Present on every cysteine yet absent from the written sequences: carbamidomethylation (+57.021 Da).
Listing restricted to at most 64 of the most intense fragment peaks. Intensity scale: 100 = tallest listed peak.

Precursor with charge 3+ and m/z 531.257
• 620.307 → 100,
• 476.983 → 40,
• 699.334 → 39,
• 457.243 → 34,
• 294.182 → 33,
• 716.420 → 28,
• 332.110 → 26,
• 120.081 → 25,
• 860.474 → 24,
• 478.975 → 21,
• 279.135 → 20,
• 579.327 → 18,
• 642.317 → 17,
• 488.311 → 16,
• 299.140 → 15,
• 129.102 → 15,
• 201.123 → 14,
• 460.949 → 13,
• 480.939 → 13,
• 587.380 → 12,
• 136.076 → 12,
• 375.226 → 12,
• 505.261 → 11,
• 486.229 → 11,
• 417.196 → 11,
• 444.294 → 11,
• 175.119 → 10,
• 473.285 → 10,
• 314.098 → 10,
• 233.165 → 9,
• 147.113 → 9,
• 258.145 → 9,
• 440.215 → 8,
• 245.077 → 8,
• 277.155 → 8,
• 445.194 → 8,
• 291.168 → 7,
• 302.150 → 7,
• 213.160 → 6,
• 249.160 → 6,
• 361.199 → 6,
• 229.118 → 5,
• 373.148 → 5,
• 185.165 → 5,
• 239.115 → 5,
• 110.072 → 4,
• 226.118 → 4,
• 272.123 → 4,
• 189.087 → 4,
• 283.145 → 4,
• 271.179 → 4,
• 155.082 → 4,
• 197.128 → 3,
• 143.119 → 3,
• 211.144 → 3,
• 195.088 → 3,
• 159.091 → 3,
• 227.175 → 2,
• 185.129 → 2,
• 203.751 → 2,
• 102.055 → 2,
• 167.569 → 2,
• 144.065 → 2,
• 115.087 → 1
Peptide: DTDIVDEAIYYFK
Confidence in the match: 99%
Modifications: none | Formula: C74H106N14O25 | Backbone bonds with an ion: 6 of 12 | Source protein: Actin-related protein 2/3 complex subunit 3 (ARPC3, O15145) | Location: 38-50 | Protein's organism: Homo sapiens | Residues the ladder does not order: D1-D3, V5-I9
Marked peaks: 147.113 = y1 | 294.182 = y2 | 457.243 = y3 | 620.307 = y4 | 332.110 = b3 | 445.194 = b4 | 129.102 = y1-H2O | 277.155 = y2-NH3 | 440.215 = y3-NH3 | 314.098 = b3-H2O | 189.087 = a2 | 417.196 = a4 | 102.055 = immonium E | 120.081 = immonium F | 136.076 = immonium Y

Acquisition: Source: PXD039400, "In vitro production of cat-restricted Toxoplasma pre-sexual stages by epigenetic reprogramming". Species in the dataset: Homo sapiens and Toxoplasma gondii RH. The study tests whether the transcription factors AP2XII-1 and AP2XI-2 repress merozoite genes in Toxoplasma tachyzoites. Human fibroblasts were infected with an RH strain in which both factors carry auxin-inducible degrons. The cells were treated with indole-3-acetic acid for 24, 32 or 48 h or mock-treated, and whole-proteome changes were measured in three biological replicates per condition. Recorded for this sample: strain: RH AP2XII-1 mAID / AP2XI-2 mAID; material: infected human foreskin fibroblast cells; genotype: AP2XII-1 and AP2XI-2 conditional double knockdown (auxin-inducible degron); treatment: indole-3-acetic acid (AP2 depletion); time: 48 h; medium: DMEM with 10% fetal bovine serum. The proteins were cleaved with trypsin. Mass spectrometer used: Q Exactive HF.